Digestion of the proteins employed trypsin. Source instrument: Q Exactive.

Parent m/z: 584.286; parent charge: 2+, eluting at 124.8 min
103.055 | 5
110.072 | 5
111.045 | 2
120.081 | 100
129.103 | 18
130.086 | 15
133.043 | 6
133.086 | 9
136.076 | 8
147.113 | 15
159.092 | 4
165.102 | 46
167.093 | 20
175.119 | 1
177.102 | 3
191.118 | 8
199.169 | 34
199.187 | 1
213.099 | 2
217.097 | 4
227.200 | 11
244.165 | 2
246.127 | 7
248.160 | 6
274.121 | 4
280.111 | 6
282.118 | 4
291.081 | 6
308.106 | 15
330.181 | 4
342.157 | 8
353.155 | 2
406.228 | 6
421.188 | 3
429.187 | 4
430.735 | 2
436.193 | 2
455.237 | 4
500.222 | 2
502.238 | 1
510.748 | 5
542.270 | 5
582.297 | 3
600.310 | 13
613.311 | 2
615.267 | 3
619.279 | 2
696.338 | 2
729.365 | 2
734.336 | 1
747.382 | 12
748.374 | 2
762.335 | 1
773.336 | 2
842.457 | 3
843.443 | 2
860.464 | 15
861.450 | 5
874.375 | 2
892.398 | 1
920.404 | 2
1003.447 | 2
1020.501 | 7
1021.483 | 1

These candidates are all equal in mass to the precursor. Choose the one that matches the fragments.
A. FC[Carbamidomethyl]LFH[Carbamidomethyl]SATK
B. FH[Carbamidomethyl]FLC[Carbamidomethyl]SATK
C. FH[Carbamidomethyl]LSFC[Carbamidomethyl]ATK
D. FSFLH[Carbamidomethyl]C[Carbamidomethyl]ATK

(A)

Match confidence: 0.90
Explained peaks: 110.072 H immonium | 120.081 F immonium | 129.103 y1-H2O | 130.086 y1-NH3 | 133.043 C(cam) immonium | 147.113 y1 | 246.127 C[Carbamidomethyl]L-CO internal | 248.160 y2 | 274.121 C[Carbamidomethyl]L internal | 280.111 a2 | 282.118 H[Carbamidomethyl]S internal | 308.106 b2 | 342.157 FH[Carbamidomethyl] internal | 353.155 H[Carbamidomethyl]SA internal | 406.228 y4 | 421.188 b3 | 429.187 FH[Carbamidomethyl]S internal | 430.735 y7++ | 455.237 LFH[Carbamidomethyl] internal | 500.222 FH[Carbamidomethyl]SA internal | 502.238 y8-NH3++ | 510.748 y8++ | 542.270 LFH[Carbamidomethyl]S internal | 582.297 y5-H2O | 600.310 y5 | 615.267 C[Carbamidomethyl]LFH[Carbamidomethyl] internal | 729.365 y6-H2O | 747.382 y6 | 762.335 b5 | 842.457 y7-H2O | 843.443 y7-NH3 | 860.464 y7 | 920.404 b7 | 1003.447 b8-H2O | 1020.501 y8